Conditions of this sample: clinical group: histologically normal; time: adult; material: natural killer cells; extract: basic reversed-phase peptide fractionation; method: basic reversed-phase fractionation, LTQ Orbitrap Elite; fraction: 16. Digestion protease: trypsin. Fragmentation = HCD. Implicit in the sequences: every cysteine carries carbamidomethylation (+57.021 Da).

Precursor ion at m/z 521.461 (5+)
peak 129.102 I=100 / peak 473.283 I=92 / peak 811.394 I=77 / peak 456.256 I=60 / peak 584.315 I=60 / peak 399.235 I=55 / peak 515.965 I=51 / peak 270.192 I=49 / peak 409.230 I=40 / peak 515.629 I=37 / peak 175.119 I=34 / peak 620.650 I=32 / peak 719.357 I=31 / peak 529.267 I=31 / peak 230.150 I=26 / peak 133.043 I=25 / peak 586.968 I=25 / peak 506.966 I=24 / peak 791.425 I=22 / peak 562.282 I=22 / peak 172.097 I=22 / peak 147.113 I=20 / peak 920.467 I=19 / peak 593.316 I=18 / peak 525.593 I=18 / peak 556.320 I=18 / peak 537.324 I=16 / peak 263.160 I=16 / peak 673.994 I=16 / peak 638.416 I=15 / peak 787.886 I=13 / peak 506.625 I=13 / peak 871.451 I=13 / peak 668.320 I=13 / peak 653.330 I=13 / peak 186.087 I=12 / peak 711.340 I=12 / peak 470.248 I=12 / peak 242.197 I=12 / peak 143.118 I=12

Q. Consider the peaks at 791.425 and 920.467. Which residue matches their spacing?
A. The distance between the peaks is 129.042, which fits the residue mass of glutamate (E), 129.043.

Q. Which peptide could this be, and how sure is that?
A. RLEGQCTALHHDKHETKAENTK
Estimated confidence: very high, 99%

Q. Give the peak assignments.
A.
| m/z | ion |
|---|---|
| 147.113 | y1 |
| 562.282 | y5 |
| 791.425 | y7 |
| 920.467 | y8 |
| 529.267 | y9++ |
| 593.316 | y10++ |
| 719.357 | y12++ |
| 787.886 | y13++ |
| 525.593 | y13+++ |
| 586.968 | y15+++ |
| 620.650 | y16+++ |
| 673.994 | y17+++ |
| 270.192 | b2 |
| 399.235 | b3 |
| 456.256 | b4 |
| 584.315 | b5 |
| 129.102 | y1-H2O |
| 230.150 | y2-H2O |
| 242.197 | a2 |
| 556.320 | a5 |
| 186.087 | internal GQ |
| 133.043 | immonium C(cam) |

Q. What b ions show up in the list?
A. b2, b3, b4 and b5.

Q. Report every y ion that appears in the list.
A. y1, y5, y7, y8, y9, y10, y12, y13, y15, y16 and y17.

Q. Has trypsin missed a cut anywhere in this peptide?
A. Number missed: 3, directly after R1, K13 and K17.

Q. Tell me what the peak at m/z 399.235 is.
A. You are looking at b3 at m/z 399.235, which corresponds to the first 3 residues (RLE), charge 1+.